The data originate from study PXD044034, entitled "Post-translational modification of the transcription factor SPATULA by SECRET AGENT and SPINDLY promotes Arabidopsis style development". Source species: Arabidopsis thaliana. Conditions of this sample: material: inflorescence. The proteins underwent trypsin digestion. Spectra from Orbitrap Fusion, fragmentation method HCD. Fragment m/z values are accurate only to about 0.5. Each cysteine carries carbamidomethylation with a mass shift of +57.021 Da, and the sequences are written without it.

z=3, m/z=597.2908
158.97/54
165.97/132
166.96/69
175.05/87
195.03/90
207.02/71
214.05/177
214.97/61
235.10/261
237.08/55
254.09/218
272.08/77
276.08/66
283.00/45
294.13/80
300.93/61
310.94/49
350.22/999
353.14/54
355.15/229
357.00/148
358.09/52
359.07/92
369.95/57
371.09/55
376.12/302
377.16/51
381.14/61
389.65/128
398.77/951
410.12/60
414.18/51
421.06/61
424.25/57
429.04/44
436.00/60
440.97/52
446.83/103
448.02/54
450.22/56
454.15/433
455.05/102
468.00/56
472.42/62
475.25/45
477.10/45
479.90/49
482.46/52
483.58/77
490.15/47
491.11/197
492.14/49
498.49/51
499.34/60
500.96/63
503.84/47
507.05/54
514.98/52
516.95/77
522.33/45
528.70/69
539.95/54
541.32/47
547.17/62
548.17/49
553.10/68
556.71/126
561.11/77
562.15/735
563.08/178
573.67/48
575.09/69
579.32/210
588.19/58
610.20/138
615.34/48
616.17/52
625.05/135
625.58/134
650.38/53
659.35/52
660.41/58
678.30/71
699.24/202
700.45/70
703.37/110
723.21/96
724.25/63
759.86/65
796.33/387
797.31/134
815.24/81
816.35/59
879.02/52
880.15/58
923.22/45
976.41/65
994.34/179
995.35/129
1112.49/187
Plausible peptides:
  ASLIGVHGSGDPHADNSR (firm)
PTMs: none
Formula: C73H116N26O27
Error: +0.1 ppm
Share of listed intensity explained: 50%
Bonds covered: 11 of 17
Specificity: one end was not made by the enzyme
Order not fixed by the main ion series: A1-S2, G5-V6, G8-D11, N16-S17
Peak identities: y1 at 175.05, y3 at 376.12, y4 at 491.11, y5 at 562.15, y6 at 699.24, y6^2+ at 350.22, y7 at 796.33, y7^2+ at 398.77, y11 at 1112.49, y11^2+ at 556.71, y12^2+ at 625.05, y14^2+ at 703.37, y15^2+ at 759.86, b2 at 158.97, b3 at 272.08, b6 at 541.32, b7 at 678.30, b11 at 994.34, y3-NH3 at 359.07, b3-H2O at 254.09, b11-H2O at 976.41, y3 13C at 377.16, y4 13C at 492.14, y5 13C at 563.08, y7 13C at 797.31, b11 13C at 995.35